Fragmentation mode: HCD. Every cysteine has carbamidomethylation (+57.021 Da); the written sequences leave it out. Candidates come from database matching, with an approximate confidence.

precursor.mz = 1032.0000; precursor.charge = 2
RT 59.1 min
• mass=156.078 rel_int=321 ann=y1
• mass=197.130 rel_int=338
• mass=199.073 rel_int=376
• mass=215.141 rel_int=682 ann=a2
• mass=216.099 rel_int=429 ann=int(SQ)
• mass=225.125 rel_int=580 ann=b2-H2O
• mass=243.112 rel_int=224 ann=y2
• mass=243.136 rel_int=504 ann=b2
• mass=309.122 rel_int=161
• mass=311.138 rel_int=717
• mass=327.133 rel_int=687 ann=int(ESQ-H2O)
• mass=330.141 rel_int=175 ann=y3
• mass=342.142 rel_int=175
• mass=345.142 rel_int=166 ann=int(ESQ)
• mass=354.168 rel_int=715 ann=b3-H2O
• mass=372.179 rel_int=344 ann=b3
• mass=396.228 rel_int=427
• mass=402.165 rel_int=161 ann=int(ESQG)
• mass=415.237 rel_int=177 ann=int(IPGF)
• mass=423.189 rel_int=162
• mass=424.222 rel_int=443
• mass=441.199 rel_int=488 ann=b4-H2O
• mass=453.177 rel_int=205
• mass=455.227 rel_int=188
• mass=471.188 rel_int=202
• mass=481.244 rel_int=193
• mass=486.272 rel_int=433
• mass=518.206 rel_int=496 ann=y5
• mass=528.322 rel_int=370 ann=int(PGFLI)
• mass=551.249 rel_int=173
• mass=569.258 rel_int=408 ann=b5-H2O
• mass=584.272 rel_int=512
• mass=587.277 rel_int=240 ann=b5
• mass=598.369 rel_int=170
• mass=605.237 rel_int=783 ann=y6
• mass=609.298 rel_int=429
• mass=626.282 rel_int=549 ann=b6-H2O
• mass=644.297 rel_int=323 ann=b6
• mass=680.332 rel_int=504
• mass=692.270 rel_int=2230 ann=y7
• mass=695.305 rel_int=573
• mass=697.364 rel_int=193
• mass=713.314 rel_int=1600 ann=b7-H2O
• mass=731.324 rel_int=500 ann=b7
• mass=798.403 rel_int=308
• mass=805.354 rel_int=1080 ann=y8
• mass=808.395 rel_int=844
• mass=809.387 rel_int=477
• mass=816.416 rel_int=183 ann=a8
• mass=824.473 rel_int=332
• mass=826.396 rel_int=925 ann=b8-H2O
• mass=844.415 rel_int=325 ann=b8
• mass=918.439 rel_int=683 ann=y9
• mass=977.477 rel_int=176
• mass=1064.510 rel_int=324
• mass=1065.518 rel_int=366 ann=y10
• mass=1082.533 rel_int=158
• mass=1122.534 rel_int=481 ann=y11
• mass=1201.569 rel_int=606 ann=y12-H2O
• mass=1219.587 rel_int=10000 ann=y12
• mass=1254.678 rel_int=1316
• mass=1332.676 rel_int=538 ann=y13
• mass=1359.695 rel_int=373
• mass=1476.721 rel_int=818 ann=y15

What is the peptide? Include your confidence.
1. EIESQGSIPGFLISSGMSSH (confident)

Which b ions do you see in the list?
b2, b3, b5, b6, b7 and b8.

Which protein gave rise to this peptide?
Transcription initiation factor TFIID subunit 7-like (TAF7L, Q5H9L4), residues 290 to 309.

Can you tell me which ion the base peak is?
The ion observed at m/z 1219.587 is y12. It represents the last 12 residues (PGFLISSGMSSH), charge 1+.

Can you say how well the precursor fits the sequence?
Error +8.6 ppm vs. calculated m/z 1031.9911.